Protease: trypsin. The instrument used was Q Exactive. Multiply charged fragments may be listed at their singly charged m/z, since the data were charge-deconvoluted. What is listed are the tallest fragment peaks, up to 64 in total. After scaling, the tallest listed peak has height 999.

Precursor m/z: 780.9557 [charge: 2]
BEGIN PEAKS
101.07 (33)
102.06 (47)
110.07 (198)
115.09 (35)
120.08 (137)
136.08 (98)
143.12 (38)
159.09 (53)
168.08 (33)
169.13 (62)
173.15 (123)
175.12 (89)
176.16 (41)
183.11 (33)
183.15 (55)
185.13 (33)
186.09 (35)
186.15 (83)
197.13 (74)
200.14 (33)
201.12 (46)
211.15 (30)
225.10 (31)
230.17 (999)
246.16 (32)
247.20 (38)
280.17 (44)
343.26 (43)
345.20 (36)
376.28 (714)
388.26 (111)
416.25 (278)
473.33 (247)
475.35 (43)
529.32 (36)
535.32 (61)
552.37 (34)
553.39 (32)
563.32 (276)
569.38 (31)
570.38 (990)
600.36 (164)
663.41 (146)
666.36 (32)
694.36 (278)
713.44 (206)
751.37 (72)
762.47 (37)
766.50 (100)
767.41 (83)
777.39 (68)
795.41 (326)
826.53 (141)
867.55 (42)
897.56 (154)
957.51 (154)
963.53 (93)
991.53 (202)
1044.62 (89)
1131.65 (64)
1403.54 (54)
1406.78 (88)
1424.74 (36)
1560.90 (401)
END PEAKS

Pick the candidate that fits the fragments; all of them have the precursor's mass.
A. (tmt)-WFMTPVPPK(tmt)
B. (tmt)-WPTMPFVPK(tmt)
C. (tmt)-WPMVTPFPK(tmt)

(A)
b and y ions with a match: 10 for A, 3 for B and 3 for C.

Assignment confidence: 0.99
Annotation: imm(F) = 120.08; imm(W) = 159.09; PV-CO internal = 169.13; PV internal = 197.13; tag ion = 230.17; y1 = 376.28; a1 = 388.26; b1 = 416.25; y2 = 473.33; a2 = 535.32; y3-H2O = 552.37; b2 = 563.32; y3 = 570.38; a3 = 666.36; b3 = 694.36; y5 = 766.50; a4 = 767.41; b4-H2O = 777.39; b4 = 795.41; y6 = 867.55; a6 = 963.53; b6 = 991.53; prec = 1560.90